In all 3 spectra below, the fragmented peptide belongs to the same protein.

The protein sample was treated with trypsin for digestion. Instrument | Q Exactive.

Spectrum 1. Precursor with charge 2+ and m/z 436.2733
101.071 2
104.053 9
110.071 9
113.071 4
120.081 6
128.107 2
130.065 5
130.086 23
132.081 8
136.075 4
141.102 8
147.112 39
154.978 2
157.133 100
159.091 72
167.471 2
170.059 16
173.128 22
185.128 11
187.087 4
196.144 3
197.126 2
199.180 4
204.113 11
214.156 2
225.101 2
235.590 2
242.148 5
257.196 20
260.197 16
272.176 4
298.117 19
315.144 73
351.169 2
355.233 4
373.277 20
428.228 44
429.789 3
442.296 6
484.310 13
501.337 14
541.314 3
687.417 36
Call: ALWQLIK
ID confidence: very strong, 99%
Peak annotations:
a2+ 157.133
int. WQ 315.144
immonium W 159.091
int. LWQ 428.228
y1+ 147.112
y5+ 687.417
y1-NH3+ 130.086
y3+ 373.277
y2+ 260.197
y4+ 501.337
y4-NH3+ 484.310
b2+ 185.128
int. QL 242.148
int. QLI 355.233
int. LWQL 541.314
int. QL-CO 214.156
immonium Q 101.071

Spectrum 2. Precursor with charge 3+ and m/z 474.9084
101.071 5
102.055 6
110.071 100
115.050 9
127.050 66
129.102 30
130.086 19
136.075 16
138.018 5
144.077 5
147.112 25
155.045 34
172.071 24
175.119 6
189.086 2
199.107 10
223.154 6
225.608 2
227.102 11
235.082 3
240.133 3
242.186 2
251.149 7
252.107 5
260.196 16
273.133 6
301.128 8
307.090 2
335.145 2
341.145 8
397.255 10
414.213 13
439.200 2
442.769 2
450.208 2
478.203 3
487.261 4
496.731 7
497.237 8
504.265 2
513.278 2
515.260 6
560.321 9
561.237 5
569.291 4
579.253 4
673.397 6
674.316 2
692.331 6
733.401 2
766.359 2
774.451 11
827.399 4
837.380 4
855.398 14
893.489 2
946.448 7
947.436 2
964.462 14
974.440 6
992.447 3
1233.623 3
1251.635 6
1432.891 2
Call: GNPENHTLYHIK
ID confidence: very strong, 99%
Peak annotations:
immonium H 110.071
b2-NH3+ 155.045
y1-H2O+ 129.102
y1+ 147.112
b2+ 172.071
y1-NH3+ 130.086
y2+ 260.196
immonium Y 136.075
int. LYH 414.213
y6+ 774.451
int. PE 227.102
int. PE-CO 199.107
y3+ 397.255
y4+ 560.321
int. NPE 341.145
int. YH 301.128
int. HI 251.149
int. HTLY 515.260
int. HI-CO 223.154
y5+ 673.397
int. PENHTL 692.331
immonium E 102.055
int. YH-CO 273.133
y10+ 1251.635
int. NH 252.107
a2+ 144.077
y9-NH3++ 569.291
int. PENHT 579.253
int. PENH 478.203
y10-H2O+ 1233.623
y8++ 513.278
y7-H2O+ 893.489
y2-H2O+ 242.186

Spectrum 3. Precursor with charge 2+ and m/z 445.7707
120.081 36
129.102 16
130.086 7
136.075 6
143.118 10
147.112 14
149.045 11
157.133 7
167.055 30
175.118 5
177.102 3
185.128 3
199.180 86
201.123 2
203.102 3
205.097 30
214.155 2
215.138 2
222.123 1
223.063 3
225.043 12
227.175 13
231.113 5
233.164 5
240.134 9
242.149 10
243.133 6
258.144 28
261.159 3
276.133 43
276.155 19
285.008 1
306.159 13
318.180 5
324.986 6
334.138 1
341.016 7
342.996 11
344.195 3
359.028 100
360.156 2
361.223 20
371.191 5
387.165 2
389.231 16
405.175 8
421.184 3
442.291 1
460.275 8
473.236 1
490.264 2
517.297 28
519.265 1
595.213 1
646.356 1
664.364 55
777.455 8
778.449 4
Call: LLFGAIEK
ID confidence: very strong, 99%
Peak annotations:
a2+ 199.180
y6+ 664.364
int. FGA 276.133
immonium F 120.081
int. FG 205.097
y5+ 517.297
y2-H2O+ 258.144
y2+ 276.155
y1-H2O+ 129.102
y7++ 389.231
y1+ 147.112
b2+ 227.175
int. GAI 242.149
y7+ 777.455
y4+ 460.275
y1-NH3+ 130.086
int. AI-CO 157.133
int. IE 243.133
int. LF-CO 233.164
int. LFG 318.180
int. GAIE 371.191
int. FG-CO 177.102
int. AI 185.128
int. LF 261.159
int. IE-CO 215.138
y6-H2O+ 646.356

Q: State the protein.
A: Guanylate cyclase domain-containing protein (HMPREF9195_01985, A0AA87TE43, Treponema medium).

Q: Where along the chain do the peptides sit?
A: LLFGAIEK (212-219), ALWQLIK (249-255), GNPENHTLYHIK (340-351).

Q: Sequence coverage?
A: The protein has 354 residues and they cover 27 of them (8%).